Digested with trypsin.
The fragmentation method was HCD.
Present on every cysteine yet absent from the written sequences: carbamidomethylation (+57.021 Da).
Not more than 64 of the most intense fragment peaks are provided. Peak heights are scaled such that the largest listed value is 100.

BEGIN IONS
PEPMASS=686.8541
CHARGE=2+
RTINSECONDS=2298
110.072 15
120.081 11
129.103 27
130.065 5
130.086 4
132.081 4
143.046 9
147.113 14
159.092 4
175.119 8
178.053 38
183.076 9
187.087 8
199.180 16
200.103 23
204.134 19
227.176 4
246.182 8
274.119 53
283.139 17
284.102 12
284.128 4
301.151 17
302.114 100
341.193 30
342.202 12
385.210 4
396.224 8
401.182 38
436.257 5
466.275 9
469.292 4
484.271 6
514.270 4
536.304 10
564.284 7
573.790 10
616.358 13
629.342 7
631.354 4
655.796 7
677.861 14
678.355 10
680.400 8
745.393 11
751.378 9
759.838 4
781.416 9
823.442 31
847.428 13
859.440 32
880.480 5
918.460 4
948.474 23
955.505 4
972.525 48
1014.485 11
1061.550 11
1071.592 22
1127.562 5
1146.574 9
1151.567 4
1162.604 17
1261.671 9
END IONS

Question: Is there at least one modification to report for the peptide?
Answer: No, there is none to report.

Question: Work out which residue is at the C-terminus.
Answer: It is lysine (K).

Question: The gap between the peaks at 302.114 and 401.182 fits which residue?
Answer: gap=99.068; residue=valine (V); residue mass=99.068

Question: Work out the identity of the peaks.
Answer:
- y1+, 147.113
- y2+, 204.134
- y3+, 341.193
- y4+, 469.292
- y5+, 616.358
- y6+, 745.393
- y7+, 859.440
- y8+, 972.525
- y9+, 1071.592
- y9++, 536.304
- y10++, 629.342
- b2+, 302.114
- b3+, 401.182
- b4+, 514.270
- y1-H2O+, 129.103
- y1-NH3+, 130.086
- y8-NH3+, 955.505
- b2-H2O+, 284.102
- b9-H2O+, 1151.567
- a2+, 274.119
- imm H, 110.072
- imm F, 120.081
- imm W, 159.092

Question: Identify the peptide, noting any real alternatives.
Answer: DWVLNEFKHGK (0.99)